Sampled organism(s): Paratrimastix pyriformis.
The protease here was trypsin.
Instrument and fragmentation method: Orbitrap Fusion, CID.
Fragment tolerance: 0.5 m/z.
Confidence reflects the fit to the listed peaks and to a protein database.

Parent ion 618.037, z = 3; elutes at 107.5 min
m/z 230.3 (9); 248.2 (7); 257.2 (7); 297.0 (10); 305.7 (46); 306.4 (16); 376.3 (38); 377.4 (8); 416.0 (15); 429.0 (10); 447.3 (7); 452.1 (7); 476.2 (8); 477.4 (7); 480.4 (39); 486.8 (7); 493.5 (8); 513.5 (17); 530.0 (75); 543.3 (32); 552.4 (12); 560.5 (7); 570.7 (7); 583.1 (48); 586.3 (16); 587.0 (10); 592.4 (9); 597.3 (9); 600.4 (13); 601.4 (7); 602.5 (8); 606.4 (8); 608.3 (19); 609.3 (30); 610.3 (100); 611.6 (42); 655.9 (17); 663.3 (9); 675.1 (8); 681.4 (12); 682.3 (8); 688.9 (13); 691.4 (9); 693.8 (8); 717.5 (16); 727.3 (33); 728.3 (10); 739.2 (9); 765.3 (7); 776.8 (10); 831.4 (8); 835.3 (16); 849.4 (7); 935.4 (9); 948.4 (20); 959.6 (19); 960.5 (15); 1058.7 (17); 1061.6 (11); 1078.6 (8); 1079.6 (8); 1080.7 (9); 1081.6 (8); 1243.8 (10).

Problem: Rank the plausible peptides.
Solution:
- [+229.1629]-LSASEIEVLAPHK[+229.1629]	99%

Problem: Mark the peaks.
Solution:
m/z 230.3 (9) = ?; 248.2 (7) = ?; 257.2 (7) = y2 2+; 297.0 (10) = ?; 305.7 (46) = y3 2+; 306.4 (16) = ?; 376.3 (38) = y1; 377.4 (8) = y1 13C; 416.0 (15) = b6 2+; 429.0 (10) = ?; 447.3 (7) = y6 2+; 452.1 (7) = ?; 476.2 (8) = ?; 477.4 (7) = ?; 480.4 (39) = b7 2+; 486.8 (7) = ?; 493.5 (8) = ?; 513.5 (17) = y2; 530.0 (75) = b8 2+; 543.3 (32) = ?; 552.4 (12) = ?; 560.5 (7) = ?; 570.7 (7) = ?; 583.1 (48) = ?; 586.3 (16) = b9 2+; 587.0 (10) = ?; 592.4 (9) = y3-H2O; 597.3 (9) = ?; 600.4 (13) = ?; 601.4 (7) = ?; 602.5 (8) = ?; 606.4 (8) = ?; 608.3 (19) = ?; 609.3 (30) = ?; 610.3 (100) = y3; 611.6 (42) = ?; 655.9 (17) = ?; 663.3 (9) = ?; 675.1 (8) = ?; 681.4 (12) = y4; 682.3 (8) = ?; 688.9 (13) = ?; 691.4 (9) = ?; 693.8 (8) = ?; 717.5 (16) = b5; 727.3 (33) = ?; 728.3 (10) = ?; 739.2 (9) = b12 2+; 765.3 (7) = ?; 776.8 (10) = ?; 831.4 (8) = ?; 835.3 (16) = ?; 849.4 (7) = ?; 935.4 (9) = ?; 948.4 (20) = ?; 959.6 (19) = b7; 960.5 (15) = ?; 1058.7 (17) = b8; 1061.6 (11) = ?; 1078.6 (8) = ?; 1079.6 (8) = ?; 1080.7 (9) = ?; 1081.6 (8) = ?; 1243.8 (10) = ?.

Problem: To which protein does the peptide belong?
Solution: Glucose-6-phosphate isomerase (GPI, A0SNW8), residues 444 to 456.

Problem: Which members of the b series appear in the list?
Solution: b5, b6, b7, b8, b9 and b12.